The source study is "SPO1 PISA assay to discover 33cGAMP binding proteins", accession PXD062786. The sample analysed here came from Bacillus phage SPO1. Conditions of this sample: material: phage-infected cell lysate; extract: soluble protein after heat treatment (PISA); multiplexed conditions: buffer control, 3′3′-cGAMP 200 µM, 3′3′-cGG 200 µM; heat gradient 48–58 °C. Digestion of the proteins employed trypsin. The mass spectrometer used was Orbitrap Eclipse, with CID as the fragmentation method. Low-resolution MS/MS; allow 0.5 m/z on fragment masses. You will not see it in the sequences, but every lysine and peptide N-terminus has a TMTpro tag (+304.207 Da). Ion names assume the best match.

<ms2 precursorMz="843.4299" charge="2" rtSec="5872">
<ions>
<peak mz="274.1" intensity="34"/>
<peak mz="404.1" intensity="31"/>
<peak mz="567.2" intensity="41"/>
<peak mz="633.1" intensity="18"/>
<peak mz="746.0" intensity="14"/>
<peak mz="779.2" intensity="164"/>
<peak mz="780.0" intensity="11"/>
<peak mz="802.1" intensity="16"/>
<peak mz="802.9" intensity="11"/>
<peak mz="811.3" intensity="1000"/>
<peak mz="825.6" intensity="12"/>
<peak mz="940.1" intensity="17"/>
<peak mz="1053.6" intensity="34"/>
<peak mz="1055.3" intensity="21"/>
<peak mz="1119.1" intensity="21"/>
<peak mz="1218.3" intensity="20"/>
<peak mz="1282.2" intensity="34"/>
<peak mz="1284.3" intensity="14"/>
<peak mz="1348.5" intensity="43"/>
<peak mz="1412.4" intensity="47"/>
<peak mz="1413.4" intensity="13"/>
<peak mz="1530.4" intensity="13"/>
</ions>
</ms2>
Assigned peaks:
274.1	y2
404.1	b1
567.2	b2
811.3	b4
1053.6	b6
1119.1	y9
1282.2	y10
1412.4	b9
1413.4	b9 iso1
Possible identities:
1. VYPM[Oxidation]EIPM[Oxidation]DVR: 99%
Elemental formula: C68[13C]7H121N15[15N]2O22S2 | Precursor error: -2.2 ppm | Matched intensity: 77% | Bonds covered: 5 of 10 | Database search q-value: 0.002 | Neutral mass: 1684.845 Da | Order not shown by the fragments: P3-M4, E5-I6, P7-D9, V10-R11